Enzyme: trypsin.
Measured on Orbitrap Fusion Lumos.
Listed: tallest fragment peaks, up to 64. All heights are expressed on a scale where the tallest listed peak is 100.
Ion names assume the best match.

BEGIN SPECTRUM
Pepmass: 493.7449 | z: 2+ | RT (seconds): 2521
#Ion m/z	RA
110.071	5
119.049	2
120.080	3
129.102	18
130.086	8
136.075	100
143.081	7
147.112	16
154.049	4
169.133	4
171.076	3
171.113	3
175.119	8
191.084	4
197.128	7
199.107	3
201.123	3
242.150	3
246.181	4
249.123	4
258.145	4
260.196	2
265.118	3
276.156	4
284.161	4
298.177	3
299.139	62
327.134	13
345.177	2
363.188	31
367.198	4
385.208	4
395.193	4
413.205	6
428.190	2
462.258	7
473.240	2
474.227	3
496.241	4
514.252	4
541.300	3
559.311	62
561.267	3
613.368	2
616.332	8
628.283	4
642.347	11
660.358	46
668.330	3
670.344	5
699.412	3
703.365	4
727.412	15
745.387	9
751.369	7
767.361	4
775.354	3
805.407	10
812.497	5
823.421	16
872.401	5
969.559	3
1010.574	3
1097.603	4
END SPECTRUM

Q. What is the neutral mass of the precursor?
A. Neutral mass = 2 × (m/z − 1.00728) = 985.475 Da.

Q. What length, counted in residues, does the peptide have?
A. The peptide is 8 residues long.

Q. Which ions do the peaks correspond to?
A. y1 at 147.112 | y2 at 276.156 | y3 at 363.188 | y4 at 462.258 | y5 at 559.311 | y6 at 660.358 | y7 at 823.421 | b2 at 327.134 | y1-18 at 129.102 | y1-17 at 130.086 | y2-18 at 258.145 | y3-18 at 345.177 | y5-18 at 541.300 | y6-18 at 642.347 | y7-18 at 805.407 | a2 at 299.139 | PV-28 internal at 169.133 | TP-28 internal at 171.113 | PV internal at 197.128 | TP internal at 199.107 | YT internal at 265.118 | PVS internal at 284.161 | TPV internal at 298.177 | TPVS internal at 385.208 | PVSE internal at 413.205 | imm Y at 136.075

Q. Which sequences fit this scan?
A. YYTPVSEK, firm, 99%

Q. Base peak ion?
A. At m/z 136.075: imm Y, corresponding to the immonium ion of tyrosine.